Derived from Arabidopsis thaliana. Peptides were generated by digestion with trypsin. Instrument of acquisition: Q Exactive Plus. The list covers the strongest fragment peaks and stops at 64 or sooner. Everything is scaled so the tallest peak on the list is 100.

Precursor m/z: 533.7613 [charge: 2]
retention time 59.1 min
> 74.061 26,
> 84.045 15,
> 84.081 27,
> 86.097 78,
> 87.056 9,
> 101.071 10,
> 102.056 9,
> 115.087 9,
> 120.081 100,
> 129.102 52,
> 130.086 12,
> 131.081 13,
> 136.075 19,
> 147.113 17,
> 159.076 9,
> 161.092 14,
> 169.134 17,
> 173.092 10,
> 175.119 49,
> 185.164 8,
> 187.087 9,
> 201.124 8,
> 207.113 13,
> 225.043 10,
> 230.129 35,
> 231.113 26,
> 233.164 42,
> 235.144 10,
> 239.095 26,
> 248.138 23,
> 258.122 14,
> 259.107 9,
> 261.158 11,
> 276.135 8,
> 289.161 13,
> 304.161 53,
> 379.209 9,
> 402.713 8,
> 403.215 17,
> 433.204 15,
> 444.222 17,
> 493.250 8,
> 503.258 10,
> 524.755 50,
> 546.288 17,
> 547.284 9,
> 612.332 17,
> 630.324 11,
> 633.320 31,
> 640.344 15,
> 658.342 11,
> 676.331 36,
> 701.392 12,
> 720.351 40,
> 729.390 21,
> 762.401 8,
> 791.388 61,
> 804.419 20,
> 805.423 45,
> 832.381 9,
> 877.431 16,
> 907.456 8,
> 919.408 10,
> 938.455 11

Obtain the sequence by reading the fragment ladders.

The precursor ion (m/z 533.7613, charge 2+) has a neutral mass of 1065.508 Da.

With water plus a proton (19.018) as the starting point, the y ladder from the C-terminus reads:
y1 175.119: +156.101 = R
y2 304.161: +129.042 = E
y3 433.204: +129.043 = E
y4 546.288: +113.084 = L/I
y5 633.320: +87.032 = S
y6 720.351: +87.031 = S
y7 791.388: +71.037 = A
y8 938.455: +147.067 = F
Delta mass, final y ion to intact peptide (MH+): 128.06 = Q

matched_peptide = QFASSLEER; calculated_mass = 1065.509 Da. Caveat: nothing in these steps tells L from I.

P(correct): 99%
Peak identities: {"175.119": "y1", "304.161": "y2", "433.204": "y3", "546.288": "y4", "633.320": "y5", "720.351": "y6", "791.388": "y7", "938.455": "y8", "276.135": "b2", "258.122": "b2-H2O", "259.107": "b2-NH3", "101.071": "a1", "248.138": "a2", "524.755": "prec-H2O 2+", "131.081": "internal-AS-CO", "159.076": "internal-AS", "201.124": "internal-SL", "84.045": "Imm-E-H2O", "86.097": "Imm-L/I", "102.056": "Imm-E", "120.081": "Imm-F"}